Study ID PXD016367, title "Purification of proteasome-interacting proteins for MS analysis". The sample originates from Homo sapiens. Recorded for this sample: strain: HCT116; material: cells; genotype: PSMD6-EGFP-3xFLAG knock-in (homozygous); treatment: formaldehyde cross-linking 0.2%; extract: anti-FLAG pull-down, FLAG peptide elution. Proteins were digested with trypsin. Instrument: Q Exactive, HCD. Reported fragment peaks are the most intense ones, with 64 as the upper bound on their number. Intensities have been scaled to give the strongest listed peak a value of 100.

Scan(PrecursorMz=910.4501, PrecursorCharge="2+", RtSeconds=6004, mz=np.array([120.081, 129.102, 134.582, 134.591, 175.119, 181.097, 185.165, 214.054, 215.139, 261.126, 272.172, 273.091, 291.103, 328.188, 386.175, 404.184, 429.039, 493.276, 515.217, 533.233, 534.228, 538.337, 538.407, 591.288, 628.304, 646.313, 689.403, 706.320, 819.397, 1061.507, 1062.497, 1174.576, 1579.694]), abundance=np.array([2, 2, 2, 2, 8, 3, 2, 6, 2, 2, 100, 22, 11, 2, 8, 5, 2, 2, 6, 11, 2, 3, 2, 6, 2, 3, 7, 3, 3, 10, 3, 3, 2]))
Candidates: {"[Acetyl]-TM[Oxidation]LELINQLDGFDPR": 0.90}
Explained intensity: 82% | Backbone bonds with an ion: 10 of 14 | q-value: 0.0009 | Measured neutral mass: 1818.886 Da | Order not shown by the fragments: T1-M2, N7-Q8, G11-D13
Matched peaks:
120.081 → Imm-F
175.119 → y1
261.126 → int(M[Oxidation]L)
272.172 → y2
273.091 → b2-H2O
291.103 → b2
386.175 → b3-H2O
404.184 → b3
515.217 → b4-H2O
533.233 → b4
591.288 → y5
628.304 → b5-H2O
646.313 → b5
706.320 → y6
819.397 → y7
1061.507 → y9
1174.576 → y10